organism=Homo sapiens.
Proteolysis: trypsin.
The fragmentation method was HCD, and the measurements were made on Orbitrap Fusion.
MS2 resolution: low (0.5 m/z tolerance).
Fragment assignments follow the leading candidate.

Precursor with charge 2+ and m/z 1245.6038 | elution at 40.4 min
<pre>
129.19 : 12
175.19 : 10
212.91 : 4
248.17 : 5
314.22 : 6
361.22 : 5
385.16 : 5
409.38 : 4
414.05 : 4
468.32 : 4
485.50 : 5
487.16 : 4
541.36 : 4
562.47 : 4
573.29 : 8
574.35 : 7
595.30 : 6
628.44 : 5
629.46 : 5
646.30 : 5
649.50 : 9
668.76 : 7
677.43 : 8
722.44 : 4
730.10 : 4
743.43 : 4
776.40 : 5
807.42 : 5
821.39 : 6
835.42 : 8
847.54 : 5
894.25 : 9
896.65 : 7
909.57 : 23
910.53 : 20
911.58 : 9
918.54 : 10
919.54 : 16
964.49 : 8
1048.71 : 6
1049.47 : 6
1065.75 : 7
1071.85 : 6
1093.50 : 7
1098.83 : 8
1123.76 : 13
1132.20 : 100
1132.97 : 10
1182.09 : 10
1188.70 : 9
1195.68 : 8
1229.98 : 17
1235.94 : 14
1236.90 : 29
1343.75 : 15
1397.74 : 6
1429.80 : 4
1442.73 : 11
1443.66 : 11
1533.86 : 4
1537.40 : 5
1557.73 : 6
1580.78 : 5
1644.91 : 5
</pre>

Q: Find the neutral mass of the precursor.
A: Taking the proton mass 1.00728 off the m/z and then multiplying by 2 gives 2489.193 Da.

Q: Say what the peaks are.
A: 129.19: y1-H2O, 248.17: y2, 361.22: y3, 541.36: b5, 562.47: y5, 595.30: b6-NH3, 649.50: y6, 835.42: y8, 896.65: y16^2+, 964.49: y9, 1048.71: b10, 1093.50: y10, 1132.20: y21^2+, 1188.70: y11-H2O, 1236.90: p-H2O^2+, 1343.75: y12, 1397.74: b13, 1442.73: y13, 1443.66: y13 isotope, 1557.73: y14, 1644.91: y15

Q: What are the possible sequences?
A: KVPSEASFSDVHLEEGESNSLTK
Probability: 99%